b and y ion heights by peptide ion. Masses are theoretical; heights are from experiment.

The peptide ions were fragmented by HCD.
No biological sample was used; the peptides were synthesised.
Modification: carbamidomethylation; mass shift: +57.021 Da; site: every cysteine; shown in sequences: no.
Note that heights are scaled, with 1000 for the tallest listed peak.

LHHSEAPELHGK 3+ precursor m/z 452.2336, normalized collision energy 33
147.113;70 <y1>,
171.100;20 <y3++>,
194.608;10 <b3++>,
204.134;280 <y2>,
227.642;40 <y4++>,
238.124;70 <b4++>,
251.150;670 <b2>,
302.646;480 <b5++>,
338.164;270 <b6++>,
340.690;1000 <y6++>,
341.193;900 <y3>,
376.208;60 <y7++>,
386.690;50 <b7++>,
388.209;380 <b3>,
451.212;40 <b8++>,
454.277;410 <y4>,
475.241;90 <b4>,
552.775;180 <y10++>,
576.283;50 <b10++>,
583.320;400 <y5>,
604.284;300 <b5>,
621.305;80 <y11++>,
675.321;300 <b6>,
680.373;920 <y6>,
751.410;140 <y7>,
880.452;40 <y8>,
901.416;80 <b8>,
967.484;110 <y9>,
1014.500;20 <b9>,
1104.543;20 <y10>

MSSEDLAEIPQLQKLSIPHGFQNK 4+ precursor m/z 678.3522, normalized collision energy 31
147.113;40 <y1>,
219.080;150 <b2>,
261.156;50 <y2>,
306.112;20 <b3>,
314.171;130 <y8+++>,
365.685;30 <y6++>,
389.214;20 <y3>,
414.212;170 <y7++>,
536.283;20 <y4>,
550.181;60 <b5>,
570.812;20 <y10++>,
578.993;450 <y15+++>,
593.304;140 <y5>,
616.688;70 <y16+++>,
634.859;30 <y11++>,
663.265;20 <b6>,
683.381;60 <y18+++>,
698.888;20 <y12++>,
721.076;20 <y19+++>,
730.363;40 <y6>,
734.303;20 <b7>,
755.430;80 <y13++>,
819.460;40 <y14++>,
827.416;520 <y7>,
855.432;20 <b23+++>,
863.345;30 <b8>,
867.986;1000 <y15++>,
924.528;120 <y16++>,
940.500;50 <y8>,
989.049;130 <y17++>,
1024.568;200 <y18++>,
1027.532;80 <y9>,
1081.110;30 <y19++>,
1138.624;30 <y20++>,
1140.616;80 <y10>,
1268.711;40 <y11>

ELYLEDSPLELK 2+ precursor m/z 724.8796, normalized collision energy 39
147.113;190 <y1>,
243.134;1000 <b2>,
260.197;330 <y2>,
389.239;210 <y3>,
406.197;170 <b3>,
502.324;60 <y4>,
522.285;40 <y9++>,
599.376;490 <y5>,
686.408;320 <y6>,
801.435;190 <y7>,
930.478;240 <y8>,
1043.562;150 <y9>,
1206.625;50 <y10>

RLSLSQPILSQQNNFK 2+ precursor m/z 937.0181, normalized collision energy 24
685.399;1000 <b6>,
863.965;500 <b15++>,
865.416;500 <y7>,
1008.620;1000 <b9>,
1188.637;500 <y10>

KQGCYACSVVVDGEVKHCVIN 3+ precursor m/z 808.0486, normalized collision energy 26
133.061;625 <y1>,
246.145;625 <y2>,
257.161;125 <b2>,
435.237;125 <y7++>,
478.192;125 <b8++>,
527.726;500 <b9++>,
528.269;500 <y9++>,
577.260;750 <b10++>,
585.782;125 <y10++>,
626.794;250 <b11++>,
635.316;375 <y11++>,
637.276;125 <b5>,
642.303;250 <y5>,
684.308;500 <b12++>,
684.851;250 <y12++>,
708.313;250 <b6>,
770.398;375 <y6>,
893.435;125 <y16++>,
955.376;375 <b8>,
1039.466;375 <b18++>,
1054.444;1000 <b9>,
1083.492;375 <y19++>,
1089.000;625 <b19++>,
1147.522;125 <y20++>,
1153.513;750 <b10>,
1170.557;500 <y10>,
1269.626;375 <y11>,
1367.608;125 <b12>

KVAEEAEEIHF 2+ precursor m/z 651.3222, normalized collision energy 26
166.086;20 <y1>,
228.171;210 <b2>,
299.208;70 <b3>,
303.145;750 <y2>,
416.229;230 <y3>,
428.250;90 <b4>,
545.272;80 <y4>,
557.293;70 <b5>,
568.783;1000 <b10++>,
587.275;20 <y10++>,
628.330;80 <b6>,
674.314;70 <y5>,
745.352;160 <y6>,
757.373;70 <b7>,
874.394;170 <y7>,
886.415;260 <b8>,
999.499;540 <b9>,
1003.437;130 <y8>,
1074.474;640 <y9>,
1136.558;10 <b10>,
1173.542;220 <y10>

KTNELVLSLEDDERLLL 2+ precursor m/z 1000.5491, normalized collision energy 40
230.150;70 <b2>,
245.186;30 <y2>,
344.193;60 <b3>,
443.256;30 <b8++>,
473.235;130 <b4>,
514.371;270 <y4>,
586.320;170 <b5>,
643.414;1000 <y5>,
685.388;120 <b6>,
758.441;370 <y6>,
798.472;30 <b7>,
821.918;20 <b14++>,
873.468;150 <y7>,
1002.510;160 <y8>,
1115.594;140 <y9>,
1202.626;520 <y10>,
1315.710;410 <y11>,
1414.779;200 <y12>,
1527.863;40 <y13>